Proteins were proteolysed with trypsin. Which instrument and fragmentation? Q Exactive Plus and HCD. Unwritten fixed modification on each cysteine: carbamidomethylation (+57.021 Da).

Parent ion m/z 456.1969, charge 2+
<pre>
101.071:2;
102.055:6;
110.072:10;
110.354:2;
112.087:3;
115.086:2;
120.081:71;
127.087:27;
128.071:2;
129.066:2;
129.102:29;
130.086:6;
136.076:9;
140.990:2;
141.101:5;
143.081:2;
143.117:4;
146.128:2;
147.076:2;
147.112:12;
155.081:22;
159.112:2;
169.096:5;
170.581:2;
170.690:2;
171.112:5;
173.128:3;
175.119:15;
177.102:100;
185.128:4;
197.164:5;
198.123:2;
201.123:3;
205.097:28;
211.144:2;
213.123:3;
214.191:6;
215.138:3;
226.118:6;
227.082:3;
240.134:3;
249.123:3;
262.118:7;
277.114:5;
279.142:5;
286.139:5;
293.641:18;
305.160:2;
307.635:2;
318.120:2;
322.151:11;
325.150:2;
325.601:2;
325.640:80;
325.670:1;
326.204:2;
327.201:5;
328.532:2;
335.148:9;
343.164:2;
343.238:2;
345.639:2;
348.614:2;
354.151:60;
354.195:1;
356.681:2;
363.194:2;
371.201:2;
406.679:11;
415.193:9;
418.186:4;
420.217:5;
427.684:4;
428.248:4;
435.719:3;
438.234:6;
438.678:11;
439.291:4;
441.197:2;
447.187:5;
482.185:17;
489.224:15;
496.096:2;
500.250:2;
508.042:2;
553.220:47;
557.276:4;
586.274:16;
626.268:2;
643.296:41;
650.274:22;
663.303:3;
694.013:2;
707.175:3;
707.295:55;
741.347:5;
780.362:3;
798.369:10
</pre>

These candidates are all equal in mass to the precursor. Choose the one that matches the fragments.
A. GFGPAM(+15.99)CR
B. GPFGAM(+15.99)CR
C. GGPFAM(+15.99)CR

Answer: A

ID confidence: very strong
Fragment annotation:
m/z 112.09: imm R-NH3
m/z 120.08: imm F
m/z 127.09: int(GP-CO)
m/z 141.10: int(PA-CO)
m/z 155.08: int(GP)
m/z 169.10: int(PA)
m/z 175.12: y_1
m/z 177.10: a_2
m/z 205.10: b_2
m/z 226.12: int(GPA)
m/z 262.12: b_3
m/z 277.11: y_4++
m/z 293.64: y_5-CH4SO++
m/z 318.12: y_2-NH3
m/z 322.15: y_6-CH4SO++
m/z 325.64: y_5++
m/z 335.15: y_2
m/z 345.64: y_6-NH3++
m/z 354.15: y_6++
m/z 418.19: y_3-CH4SO
m/z 427.68: y_7++
m/z 447.19: p-H2O++
m/z 482.19: y_3
m/z 489.22: y_4-CH4SO
m/z 553.22: y_4
m/z 586.27: y_5-CH4SO
m/z 643.30: y_6-CH4SO
m/z 650.27: y_5
m/z 707.30: y_6